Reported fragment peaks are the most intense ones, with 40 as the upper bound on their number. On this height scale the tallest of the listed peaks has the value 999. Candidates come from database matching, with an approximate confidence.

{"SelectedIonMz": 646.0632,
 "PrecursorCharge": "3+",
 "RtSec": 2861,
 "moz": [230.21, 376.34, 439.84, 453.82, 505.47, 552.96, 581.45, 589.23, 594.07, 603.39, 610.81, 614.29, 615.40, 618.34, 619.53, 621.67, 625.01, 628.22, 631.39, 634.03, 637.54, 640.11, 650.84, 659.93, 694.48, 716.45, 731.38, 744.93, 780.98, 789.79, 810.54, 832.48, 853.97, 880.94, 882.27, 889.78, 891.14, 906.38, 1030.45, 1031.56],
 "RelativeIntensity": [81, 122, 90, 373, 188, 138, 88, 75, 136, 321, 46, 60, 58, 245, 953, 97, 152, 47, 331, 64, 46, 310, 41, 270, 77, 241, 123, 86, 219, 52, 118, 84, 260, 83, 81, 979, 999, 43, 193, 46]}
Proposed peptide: [TMT6plex]-SMTK[TMT6plex]PTTIIEK[TMT6plex] - 99%
PTMs: a TMT 6/10/11-plex tag on the N-terminus, a TMT 6/10/11-plex tag on K4 and a TMT 6/10/11-plex tag on K11; Calculated mass: 1935.1683 Da; Mass error: -0.3 ppm; Bond coverage: 9 of 10; From protein: Fatty acid-binding protein, heart (Fabp3, P11404); Location: 35-45; Protein's organism: Mus musculus; Measured neutral mass: 1935.168 Da; Cleavage: one end was not made by the enzyme; Residues the ladder does not order: P5-T6
What each peak is:
376.34  y1+
505.47  y2+
618.34  y3+
731.38  y4+
832.48  y5+
1030.45  y7+
694.48  y8++
744.93  y9++
810.54  y10++
906.38  b4+
453.82  b4++
552.96  b6++
603.39  b7++
659.93  b8++
716.45  b9++
780.98  b10++
650.84  b8-H2O++
640.11  parent-H2O+++
1031.56  y7+ iso1

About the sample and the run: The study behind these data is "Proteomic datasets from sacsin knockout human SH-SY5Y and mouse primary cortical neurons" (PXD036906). This one is from Mus musculus. The protease here was trypsin. The fragments were produced by CID. Fragment m/z values are accurate only to about 0.5.